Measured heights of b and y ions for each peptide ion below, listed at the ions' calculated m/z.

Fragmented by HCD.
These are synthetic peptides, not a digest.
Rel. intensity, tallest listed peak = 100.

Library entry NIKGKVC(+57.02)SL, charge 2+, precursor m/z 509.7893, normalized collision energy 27
	[132.1019, 2] [y1]
	[219.1339, 9] [y2]
	[228.1343, 31] [b2]
	[356.2292, 2] [b3]
	[379.1646, 11] [y3]
	[396.2258, 40] [y7^2]
	[400.7260, 14] [b7^2]
	[444.2420, 12] [b8^2]
	[452.7679, 21] [y8^2]
	[478.2330, 1] [y4]
	[541.3456, 4] [b5]
	[606.3279, 3] [y5]
	[640.4141, 7] [b6]
	[663.3494, 56] [y6]
	[791.4444, 100] [y7]
	[800.4447, 4] [b7]
	[887.4767, 1] [b8]
	[904.5284, 1] [y8]

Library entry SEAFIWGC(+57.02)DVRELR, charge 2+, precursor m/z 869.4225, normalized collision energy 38
	[175.1190, 51] [y1]
	[217.0819, 57] [b2]
	[288.1190, 100] [b3]
	[288.2030, 17] [y2]
	[417.2456, 8] [y3]
	[435.1874, 25] [b4]
	[502.7507, 5] [y8^2]
	[548.2715, 4] [b5]
	[573.3467, 3] [y4]
	[595.7904, 9] [y9^2]
	[652.3324, 3] [y10^2]
	[672.4152, 19] [y5]
	[725.8666, 6] [y11^2]
	[734.3508, 3] [b6]
	[761.3852, 16] [y12^2]
	[791.3723, 2] [b7]
	[1004.4942, 10] [y8]
	[1190.5735, 8] [y9]
	[1450.6420, 4] [b12]

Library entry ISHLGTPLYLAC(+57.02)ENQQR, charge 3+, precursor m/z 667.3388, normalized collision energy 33
	[175.1190, 18] [y1]
	[201.1234, 2] [b2]
	[303.1775, 13] [y2]
	[338.1823, 11] [b3]
	[353.6978, 10] [b7^2]
	[410.2398, 7] [b8^2]
	[417.6798, 14] [y6^2]
	[431.2361, 10] [y3]
	[451.2664, 7] [b4]
	[453.1983, 5] [y7^2]
	[491.7715, 21] [b9^2]
	[508.2878, 5] [b5]
	[509.7404, 2] [y8^2]
	[545.2791, 39] [y4]
	[548.3135, 7] [b10^2]
	[583.8320, 1] [b11^2]
	[609.3355, 29] [b6]
	[674.3217, 41] [y5]
	[706.3882, 7] [b7]
	[819.4723, 54] [b8]
	[834.3523, 95] [y6]
	[905.3894, 100] [y7]
	[982.5356, 54] [b9]
	[1018.4734, 31] [y8]
	[1095.6198, 8] [b10]
	[1166.6569, 6] [b11]
	[1181.5367, 10] [y9]
	[1294.6208, 2] [y10]

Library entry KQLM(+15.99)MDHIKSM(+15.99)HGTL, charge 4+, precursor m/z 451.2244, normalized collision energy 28
	[132.1019, 73] [y1]
	[233.1496, 11] [y2]
	[259.1438, 2] [b4^2]
	[347.1833, 3] [y9^3]
	[370.2449, 9] [b3]
	[382.1775, 3] [b6^2]
	[395.1998, 2] [y7^2]
	[504.9088, 10] [b12^3]
	[507.2490, 4] [b8^2]
	[515.9122, 8] [y13^3]
	[517.2803, 5] [b4]
	[520.2713, 9] [y9^2]
	[523.9160, 33] [b13^3]
	[557.5986, 100] [b14^3]
	[558.5984, 22] [y14^3]
	[577.7848, 6] [y10^2]
	[643.3050, 5] [y11^2]
	[716.8227, 3] [y12^2]
	[763.3477, 9] [b6]
	[773.3647, 3] [y13^2]
	[900.4066, 3] [b7]

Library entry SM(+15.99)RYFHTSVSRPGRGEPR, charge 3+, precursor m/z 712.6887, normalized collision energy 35
	[175.1190, 12] [y1]
	[272.1717, 100] [y2]
	[384.7092, 2] [y7^2]
	[391.1758, 1] [b3]
	[458.2358, 4] [y4]
	[462.7597, 2] [y8^2]
	[555.8100, 2] [y10^2]
	[599.3260, 4] [y11^2]
	[649.8499, 2] [y12^2]
	[671.3583, 48] [y6]
	[684.8275, 4] [b11^2]
	[718.3793, 3] [y13^2]
	[768.4111, 8] [y7]
	[791.9135, 3] [y14^2]
	[868.4259, 2] [b15^2]
	[873.4451, 8] [y15^2]
	[932.9472, 6] [b16^2]

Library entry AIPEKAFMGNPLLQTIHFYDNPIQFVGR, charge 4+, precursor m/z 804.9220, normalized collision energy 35
	[175.1190, 13] [y1]
	[185.1284, 19] [b2]
	[232.1404, 16] [y2]
	[282.1812, 2] [b3]
	[331.2088, 14] [y3]
	[408.7400, 6] [y7^2]
	[478.2773, 38] [y4]
	[606.3358, 100] [y5]
	[610.3559, 3] [b6]
	[719.4199, 14] [y6]
	[746.8702, 10] [y12^2]
	[757.4243, 4] [b7]
	[816.4727, 33] [y7]
	[853.9361, 2] [y14^2]
	[917.9654, 2] [y15^2]
	[930.5156, 34] [y8]
	[931.5033, 18] [b17^2]
	[945.4863, 3] [b9]
	[974.5074, 12] [y16^2]
	[1011.5199, 3] [y26^3]
	[1031.0494, 2] [y17^2]
	[1045.5425, 11] [y9]
	[1059.5292, 6] [b10]
	[1079.5758, 9] [y18^2]
	[1086.5692, 5] [b19^2]
	[1144.0826, 2] [b20^2]
	[1165.1080, 3] [y20^2]
	[1201.1041, 2] [b21^2]
	[1208.6058, 25] [y10]
	[1230.6283, 3] [y21^2]
	[1339.6810, 3] [y23^2]
	[1355.6743, 24] [y11]
	[1492.7332, 21] [y12]
	[1706.8649, 5] [y14]
	[1834.9235, 2] [y15]
	[1948.0076, 2] [y16]

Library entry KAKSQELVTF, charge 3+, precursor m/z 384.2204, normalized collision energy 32
	[166.0863, 100] [y1]
	[200.1394, 4] [b2]
	[267.1339, 18] [y2]
	[328.2343, 5] [b3]
	[336.6874, 7] [b6^2]
	[393.2294, 12] [b7^2]
	[543.3250, 4] [b5]
	[672.3675, 19] [b6]
	[785.4516, 24] [b7]

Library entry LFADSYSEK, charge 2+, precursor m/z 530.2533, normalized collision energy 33
	[147.1128, 12] [y1]
	[261.1598, 37] [b2]
	[276.1554, 7] [y2]
	[307.1450, 1] [y5^2]
	[332.1969, 2] [b3]
	[363.1874, 17] [y3]
	[447.2238, 1] [b4]
	[473.7113, 4] [y8^2]
	[526.2507, 5] [y4]
	[613.2828, 19] [y5]
	[728.3098, 23] [y6]
	[799.3469, 100] [y7]
	[946.4153, 31] [y8]

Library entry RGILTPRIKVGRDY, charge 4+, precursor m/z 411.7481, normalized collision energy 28
	[182.0812, 3] [y1]
	[214.1299, 3] [b2]
	[220.6526, 1] [b4^2]
	[271.1765, 3] [b5^2]
	[297.1081, 1] [y2]
	[305.1532, 7] [y5^2]
	[327.2139, 38] [b3]
	[368.5489, 8] [y9^3]
	[378.9205, 9] [b10^3]
	[397.7534, 3] [b7^2]
	[402.2314, 3] [y10^3]
	[439.9261, 1] [y11^3]
	[440.2980, 51] [b4]
	[449.9614, 1] [b12^3]
	[453.2092, 1] [y3]
	[454.2954, 1] [b8^2]
	[488.3037, 11] [b13^3]
	[503.7932, 2] [y8^2]
	[510.2307, 28] [y4]
	[518.3429, 31] [b9^2]
	[541.3456, 2] [b5]
	[552.3196, 100] [y9^2]
	[596.3879, 1] [b11^2]
	[602.8435, 28] [y10^2]
	[609.2991, 8] [y5]
	[659.3855, 6] [y11^2]
	[737.3940, 1] [y6]
	[744.4383, 1] [y13^2]

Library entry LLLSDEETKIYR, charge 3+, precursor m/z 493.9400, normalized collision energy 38
	[175.1190, 100] [y1]
	[227.1754, 52] [b2]
	[338.1823, 38] [y2]
	[451.2664, 15] [y3]
	[527.2642, 34] [y8^2]
	[570.7802, 77] [y9^2]
	[579.3613, 24] [y4]
	[627.3223, 25] [y10^2]
	[680.4090, 51] [y5]
	[809.4516, 54] [y6]
	[938.4942, 45] [y7]
	[1053.5211, 29] [y8]
	[1140.5531, 44] [y9]

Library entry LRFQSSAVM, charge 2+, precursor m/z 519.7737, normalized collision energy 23
	[150.0583, 58] [y1]
	[249.1267, 27] [y2]
	[270.1924, 2] [b2]
	[320.1638, 1] [y3]
	[360.1954, 1] [b6^2]
	[395.7140, 23] [b7^2]
	[445.2481, 28] [b8^2]
	[494.2279, 1] [y5]
	[545.3195, 5] [b4]
	[632.3515, 3] [b5]
	[719.3835, 5] [b6]
	[769.3549, 1] [y7]
	[790.4206, 100] [b7]
	[889.4890, 91] [b8]